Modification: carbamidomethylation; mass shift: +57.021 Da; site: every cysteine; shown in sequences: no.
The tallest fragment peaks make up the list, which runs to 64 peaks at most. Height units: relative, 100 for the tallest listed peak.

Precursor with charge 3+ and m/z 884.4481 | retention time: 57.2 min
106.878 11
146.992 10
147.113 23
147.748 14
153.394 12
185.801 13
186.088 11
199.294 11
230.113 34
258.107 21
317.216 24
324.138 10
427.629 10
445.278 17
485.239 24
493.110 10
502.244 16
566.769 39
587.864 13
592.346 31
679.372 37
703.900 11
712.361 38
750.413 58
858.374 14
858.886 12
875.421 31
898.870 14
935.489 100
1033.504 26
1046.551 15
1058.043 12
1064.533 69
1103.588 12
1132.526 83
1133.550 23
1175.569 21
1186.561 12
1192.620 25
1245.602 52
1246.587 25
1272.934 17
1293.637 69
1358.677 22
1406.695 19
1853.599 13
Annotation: 147.113 [y1]; 317.216 [y3]; 445.278 [y4]; 592.346 [y5]; 679.372 [y6]; 750.413 [y7]; 935.489 [y9]; 1064.533 [y10]; 1293.637 [y12]; 485.239 [b4]; 712.361 [b6]; 875.421 [b7]; 502.244 [b8 2+]; 1132.526 [b9]; 566.769 [b9 2+]; 1245.602 [b10]; 1358.677 [b11]; 1175.569 [y11-NH3]; 186.088 [internal GQ]; 230.113 [internal TQ]; 258.107 [internal QE]
Candidate: [Acetyl]-DKAQNLYQELLTQEGQASFQGLK, 0.99
PTMs: acetylation on the N-terminus; Precursor mass error: -0.5 ppm; Intensity explained: 69%; Bond coverage: 15 of 22; Source protein: Apolipoprotein B-100 (APOB, P04114); Location: 4146-4168; Taxon: Homo sapiens; Residues whose order the peaks leave open: D1-Q4, N5-L6, T12-Q13, G15-Q16, G21-L22

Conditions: Sample from Homo sapiens. Proteins were subjected to digestion with trypsin. Ion dissociation was performed by HCD.